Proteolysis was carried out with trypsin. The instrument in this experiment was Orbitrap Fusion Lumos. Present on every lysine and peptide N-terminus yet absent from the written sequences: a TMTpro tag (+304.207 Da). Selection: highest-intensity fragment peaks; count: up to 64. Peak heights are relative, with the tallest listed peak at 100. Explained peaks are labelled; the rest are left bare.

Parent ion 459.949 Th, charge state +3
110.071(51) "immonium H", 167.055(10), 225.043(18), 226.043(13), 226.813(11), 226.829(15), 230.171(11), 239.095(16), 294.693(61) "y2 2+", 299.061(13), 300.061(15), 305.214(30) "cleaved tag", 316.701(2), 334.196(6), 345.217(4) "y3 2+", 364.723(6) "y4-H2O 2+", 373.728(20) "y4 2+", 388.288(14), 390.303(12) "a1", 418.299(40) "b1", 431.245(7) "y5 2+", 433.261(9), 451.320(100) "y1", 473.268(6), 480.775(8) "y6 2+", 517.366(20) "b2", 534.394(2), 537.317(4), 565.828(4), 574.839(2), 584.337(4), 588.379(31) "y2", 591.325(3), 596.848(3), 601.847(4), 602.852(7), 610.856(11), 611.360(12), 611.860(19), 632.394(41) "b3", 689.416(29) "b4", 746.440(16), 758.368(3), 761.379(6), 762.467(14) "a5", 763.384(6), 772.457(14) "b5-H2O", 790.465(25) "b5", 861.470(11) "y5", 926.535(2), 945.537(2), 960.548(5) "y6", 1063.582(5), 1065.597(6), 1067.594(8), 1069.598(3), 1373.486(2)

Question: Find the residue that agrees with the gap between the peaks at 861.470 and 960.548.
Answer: Gap of 99.078 observed, consistent with residue mass 99.068 for valine (V).

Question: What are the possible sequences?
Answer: LVDGTHK
Estimated confidence: 0.99

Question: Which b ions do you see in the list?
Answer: b1, b2, b3, b4 and b5.

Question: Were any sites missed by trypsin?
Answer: No missed cleavages.